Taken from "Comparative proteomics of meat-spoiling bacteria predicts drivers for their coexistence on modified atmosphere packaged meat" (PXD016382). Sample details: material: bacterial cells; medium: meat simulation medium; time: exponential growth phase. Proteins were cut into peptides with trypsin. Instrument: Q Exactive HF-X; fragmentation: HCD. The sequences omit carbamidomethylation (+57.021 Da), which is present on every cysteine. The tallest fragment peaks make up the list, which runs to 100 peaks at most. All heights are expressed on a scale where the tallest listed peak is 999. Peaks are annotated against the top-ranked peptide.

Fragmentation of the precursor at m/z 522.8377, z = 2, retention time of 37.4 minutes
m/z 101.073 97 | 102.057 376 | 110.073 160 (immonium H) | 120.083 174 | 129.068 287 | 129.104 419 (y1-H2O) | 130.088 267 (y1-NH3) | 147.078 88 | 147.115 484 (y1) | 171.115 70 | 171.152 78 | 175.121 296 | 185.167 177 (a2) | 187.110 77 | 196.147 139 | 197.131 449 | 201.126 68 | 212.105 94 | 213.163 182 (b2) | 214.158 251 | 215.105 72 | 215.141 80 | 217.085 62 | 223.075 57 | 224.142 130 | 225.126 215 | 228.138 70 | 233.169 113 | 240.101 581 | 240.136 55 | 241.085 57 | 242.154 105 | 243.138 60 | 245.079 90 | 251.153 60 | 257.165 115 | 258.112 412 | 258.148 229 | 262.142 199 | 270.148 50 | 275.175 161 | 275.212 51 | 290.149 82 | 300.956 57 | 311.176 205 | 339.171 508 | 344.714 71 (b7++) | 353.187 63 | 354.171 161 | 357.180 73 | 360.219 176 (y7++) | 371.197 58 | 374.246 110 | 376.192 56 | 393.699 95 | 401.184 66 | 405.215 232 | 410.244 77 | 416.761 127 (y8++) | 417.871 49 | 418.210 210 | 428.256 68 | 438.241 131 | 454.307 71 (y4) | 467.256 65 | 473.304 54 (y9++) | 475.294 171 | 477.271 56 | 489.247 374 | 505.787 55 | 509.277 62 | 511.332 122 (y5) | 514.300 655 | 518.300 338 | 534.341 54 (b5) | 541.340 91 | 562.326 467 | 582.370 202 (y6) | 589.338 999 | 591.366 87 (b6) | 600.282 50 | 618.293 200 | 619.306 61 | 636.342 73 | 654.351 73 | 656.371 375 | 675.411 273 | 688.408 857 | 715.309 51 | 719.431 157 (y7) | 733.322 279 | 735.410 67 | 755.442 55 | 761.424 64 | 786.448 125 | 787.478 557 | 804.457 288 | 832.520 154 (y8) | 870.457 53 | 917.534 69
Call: VLLHAGPPIK (99%)
Modified residues: none
Monoisotopic mass: 1043.6492 Da
Share of listed intensity explained: 17%
Precursor neutral mass: 1043.661 Da
Probable second peptide in the scan: EQVVALTER (2+), giving y1 175.12, b2 258.11, b3 357.18, y3 405.22, y4 518.30, y5 589.34, y6 688.41, y7 787.48